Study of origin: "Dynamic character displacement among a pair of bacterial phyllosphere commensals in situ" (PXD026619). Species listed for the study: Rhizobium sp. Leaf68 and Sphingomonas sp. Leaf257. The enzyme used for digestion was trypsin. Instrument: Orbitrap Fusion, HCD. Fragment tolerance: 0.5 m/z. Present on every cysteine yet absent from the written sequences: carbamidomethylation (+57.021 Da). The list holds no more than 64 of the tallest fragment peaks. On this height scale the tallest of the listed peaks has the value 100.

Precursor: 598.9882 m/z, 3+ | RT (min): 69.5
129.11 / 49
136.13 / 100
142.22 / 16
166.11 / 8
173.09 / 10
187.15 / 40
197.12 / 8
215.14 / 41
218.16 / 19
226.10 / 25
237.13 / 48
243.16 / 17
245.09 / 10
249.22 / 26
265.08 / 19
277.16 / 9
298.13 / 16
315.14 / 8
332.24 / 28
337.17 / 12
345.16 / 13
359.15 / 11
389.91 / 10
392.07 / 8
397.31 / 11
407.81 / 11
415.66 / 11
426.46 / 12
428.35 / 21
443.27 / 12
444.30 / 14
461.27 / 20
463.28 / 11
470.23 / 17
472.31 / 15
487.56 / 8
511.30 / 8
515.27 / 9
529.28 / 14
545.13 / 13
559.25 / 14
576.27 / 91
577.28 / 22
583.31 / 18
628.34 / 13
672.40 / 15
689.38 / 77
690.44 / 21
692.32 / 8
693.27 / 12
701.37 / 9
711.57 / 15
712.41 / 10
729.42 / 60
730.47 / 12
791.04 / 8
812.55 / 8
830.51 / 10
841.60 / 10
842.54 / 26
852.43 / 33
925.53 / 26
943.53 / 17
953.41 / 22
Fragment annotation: 136.13 Imm-Y; 187.15 a2; 197.12 b2-18; 215.14 b2; 218.16 y2; 315.14 y3-17; 332.24 y3; 345.16 y6^2+; 443.27 y4-18; 461.27 y4; 463.28 b9-18^2+; 472.31 b9^2+; 559.25 y5-17; 576.27 y5; 577.28 y5 13C; 689.38 y6; 690.44 y6 13C; 729.42 b7; 730.47 b7 13C; 791.04 y14^2+; 841.60 y15^2+; 842.54 b8; 852.43 y7; 925.53 b9-18; 943.53 b9; 953.41 y8
Top candidate: ITTVKDAITYIDENKA
Confidence: confident, 99%
Runners-up: none
Modified residues: none; Theoretical neutral mass: 1793.9411 Da; Mass error: +0.9 ppm; Explained intensity: 57%; Bonds covered: 10 of 15; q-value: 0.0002; From protein: Acyl carrier protein (acpP, A0A147IR01); Location: 63-78; Measured neutral mass: 1793.943 Da; Stretches of unproven order: T3-A7, K15-A16